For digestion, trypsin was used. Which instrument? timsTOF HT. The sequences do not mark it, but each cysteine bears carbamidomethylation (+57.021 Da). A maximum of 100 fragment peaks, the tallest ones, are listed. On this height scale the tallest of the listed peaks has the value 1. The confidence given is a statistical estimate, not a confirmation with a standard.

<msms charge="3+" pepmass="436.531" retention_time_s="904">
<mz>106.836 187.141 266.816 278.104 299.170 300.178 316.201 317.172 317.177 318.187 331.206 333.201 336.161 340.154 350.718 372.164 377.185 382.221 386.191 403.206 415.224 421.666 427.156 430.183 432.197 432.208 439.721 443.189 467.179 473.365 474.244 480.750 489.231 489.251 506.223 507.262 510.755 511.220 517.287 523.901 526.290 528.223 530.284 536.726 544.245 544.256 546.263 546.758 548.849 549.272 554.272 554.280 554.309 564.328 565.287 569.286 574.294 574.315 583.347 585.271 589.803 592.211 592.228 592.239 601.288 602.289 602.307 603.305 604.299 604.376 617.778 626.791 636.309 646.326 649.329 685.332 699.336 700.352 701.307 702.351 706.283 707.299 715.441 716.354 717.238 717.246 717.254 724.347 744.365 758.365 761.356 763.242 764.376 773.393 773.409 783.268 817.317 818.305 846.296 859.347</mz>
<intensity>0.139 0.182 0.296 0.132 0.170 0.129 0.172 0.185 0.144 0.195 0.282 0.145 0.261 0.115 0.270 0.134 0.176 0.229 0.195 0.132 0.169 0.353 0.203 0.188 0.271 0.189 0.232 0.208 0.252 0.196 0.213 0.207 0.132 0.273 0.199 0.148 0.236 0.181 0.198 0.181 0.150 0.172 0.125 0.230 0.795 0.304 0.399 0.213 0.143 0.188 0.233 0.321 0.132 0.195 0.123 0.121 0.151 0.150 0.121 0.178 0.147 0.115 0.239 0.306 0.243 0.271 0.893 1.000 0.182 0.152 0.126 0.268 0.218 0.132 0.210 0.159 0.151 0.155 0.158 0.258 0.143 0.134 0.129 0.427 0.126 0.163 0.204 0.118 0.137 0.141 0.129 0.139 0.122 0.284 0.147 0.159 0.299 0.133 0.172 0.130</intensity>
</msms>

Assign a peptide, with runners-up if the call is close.
1) GYRPQNCCPR: good

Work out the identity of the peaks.
430.183 -> b7-NH3^2 | 432.197 -> y3 | 474.244 -> b4 | 544.245 -> y8^2 | 585.271 -> b5-NH3 | 592.228 -> y4 | 602.307 -> b5 | 706.283 -> y5 | 716.354 -> b6 | 817.317 -> y6-NH3 | 859.347 -> b7-NH3

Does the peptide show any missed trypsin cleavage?
No site was missed.

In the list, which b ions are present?
b4, b5 and b6.

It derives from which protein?
Isoleucine--tRNA ligase (NEF87_004628, A0ABY6HXU0), residues 174 to 183.

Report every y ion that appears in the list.
y3, y4, y5 and y8.